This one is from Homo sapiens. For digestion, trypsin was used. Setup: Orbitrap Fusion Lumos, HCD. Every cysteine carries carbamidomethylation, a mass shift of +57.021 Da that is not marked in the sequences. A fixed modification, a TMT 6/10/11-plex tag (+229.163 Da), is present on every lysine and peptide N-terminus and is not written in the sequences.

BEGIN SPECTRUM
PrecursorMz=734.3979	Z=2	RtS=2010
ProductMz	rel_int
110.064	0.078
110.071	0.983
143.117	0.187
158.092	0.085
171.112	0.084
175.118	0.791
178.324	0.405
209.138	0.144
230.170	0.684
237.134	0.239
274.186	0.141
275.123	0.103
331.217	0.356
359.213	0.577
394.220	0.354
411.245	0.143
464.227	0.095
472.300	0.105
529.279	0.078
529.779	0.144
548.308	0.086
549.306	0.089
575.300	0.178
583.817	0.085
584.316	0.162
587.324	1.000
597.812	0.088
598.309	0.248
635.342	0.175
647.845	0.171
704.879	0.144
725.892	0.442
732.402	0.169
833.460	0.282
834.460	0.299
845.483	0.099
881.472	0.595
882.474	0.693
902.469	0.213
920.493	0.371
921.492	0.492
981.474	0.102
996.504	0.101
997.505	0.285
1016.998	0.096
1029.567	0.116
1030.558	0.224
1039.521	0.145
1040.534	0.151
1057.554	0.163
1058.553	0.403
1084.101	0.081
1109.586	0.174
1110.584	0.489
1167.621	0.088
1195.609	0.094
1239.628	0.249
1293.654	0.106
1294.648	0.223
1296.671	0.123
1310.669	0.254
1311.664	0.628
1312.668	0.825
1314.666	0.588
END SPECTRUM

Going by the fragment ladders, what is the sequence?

The precursor, m/z 734.3979 with charge state 2+, has neutral mass 1466.781 Da.

y ladder as read from the C-terminus, with water plus a proton (19.018) as the base:
y1 175.118: +156.100 = R
y2 274.186: +99.068 = V
y3 411.245: +137.059 = H
y4 548.308: +137.063 = H
y5 635.342: +87.034 = S
y7 881.472: +246.130 = a mass that would fit F + V
y8 996.504: +115.032 = D
y9 1109.586: +113.082 = L/I
Subtract the last y ion from the whole peptide (MH+): 358.20 = E with the terminal +229.16

b ladder as read from the N-terminus, with a proton (1.007) as the base:
b1 359.213: +358.206 = E with the terminal +229.16
b2 472.300: +113.087 = L/I
b3 587.324: +115.024 = D
b5 833.460: +246.136 = a mass that would fit F + V
b6 920.493: +87.033 = S
b7 1057.554: +137.061 = H
Going from the last b ion to the whole peptide (MH+ minus water): 392.22 = a gap (residues unknown)

That gives ELD<246.136>SHHVR; these steps do not settle the rest. Leu and Ile weigh the same, so both are written L.

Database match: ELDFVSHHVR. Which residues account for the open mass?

Gap 246.136 -> FV (246.137)
The whole peptide comes to 1466.783 Da, against 1466.781 measured.

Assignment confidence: firm
Fragment matches: 110.071 Imm-H; 158.092 y1-NH3; 175.118 y1; 209.138 internal HV-CO; 230.170 cleaved tag; 237.134 internal HV; 274.186 y2; 275.123 internal HH; 331.217 a1; 359.213 b1; 394.220 y3-NH3; 411.245 y3; 472.300 b2; 529.279 b7 2+; 548.308 y4; 587.324 b3; 597.812 b8 2+; 635.342 y5; 725.892 p-NH3 2+; 833.460 b5; 834.460 b5 isotope; 881.472 y7; 902.469 b6-H2O; 920.493 b6; 996.504 y8; 1057.554 b7; 1109.586 y9